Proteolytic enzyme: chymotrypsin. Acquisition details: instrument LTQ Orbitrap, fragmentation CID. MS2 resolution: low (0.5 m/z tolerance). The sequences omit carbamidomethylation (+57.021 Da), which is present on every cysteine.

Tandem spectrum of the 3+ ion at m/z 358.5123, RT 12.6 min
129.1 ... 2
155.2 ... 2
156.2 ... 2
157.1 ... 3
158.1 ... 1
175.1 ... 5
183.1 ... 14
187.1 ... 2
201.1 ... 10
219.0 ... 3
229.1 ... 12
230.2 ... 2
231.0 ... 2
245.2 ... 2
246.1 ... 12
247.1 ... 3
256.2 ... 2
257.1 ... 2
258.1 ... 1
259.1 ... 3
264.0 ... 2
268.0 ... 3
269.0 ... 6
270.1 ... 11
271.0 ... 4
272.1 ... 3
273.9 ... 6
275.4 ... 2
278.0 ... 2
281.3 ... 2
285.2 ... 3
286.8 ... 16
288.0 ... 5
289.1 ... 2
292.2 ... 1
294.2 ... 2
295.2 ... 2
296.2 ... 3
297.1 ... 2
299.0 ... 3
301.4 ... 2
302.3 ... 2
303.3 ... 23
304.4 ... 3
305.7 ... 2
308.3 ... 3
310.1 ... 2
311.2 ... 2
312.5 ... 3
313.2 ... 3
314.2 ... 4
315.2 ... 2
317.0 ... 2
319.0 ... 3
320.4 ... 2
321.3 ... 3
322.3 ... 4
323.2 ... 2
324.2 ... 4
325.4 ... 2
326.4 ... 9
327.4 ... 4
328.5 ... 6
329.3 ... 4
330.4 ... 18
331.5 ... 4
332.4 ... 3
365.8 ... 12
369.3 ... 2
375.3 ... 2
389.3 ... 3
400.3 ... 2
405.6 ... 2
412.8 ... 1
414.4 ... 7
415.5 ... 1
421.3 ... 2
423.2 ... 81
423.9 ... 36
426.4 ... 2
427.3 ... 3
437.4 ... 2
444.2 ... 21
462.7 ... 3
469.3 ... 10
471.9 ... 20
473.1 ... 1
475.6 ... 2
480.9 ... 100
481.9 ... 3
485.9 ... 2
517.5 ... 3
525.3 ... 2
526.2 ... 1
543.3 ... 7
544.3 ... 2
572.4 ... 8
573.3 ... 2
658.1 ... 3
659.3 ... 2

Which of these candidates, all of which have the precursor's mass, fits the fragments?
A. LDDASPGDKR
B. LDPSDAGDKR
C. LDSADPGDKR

Answer: A (LDDASPGDKR).

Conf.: 99%
Peak assignments: 175.1 y1 +R; 303.3 y2 +K; 572.4 y5 +PGD; 286.8 y5 2+; 330.4 y6 2+ +S; 365.8 y7 2+ +A; 423.2 y8 2+ +D; 480.9 y9 2+ +D; 229.1 b2 +LD; 471.9 y9-H2O 2+; 201.1 a2; 573.3 y5 13C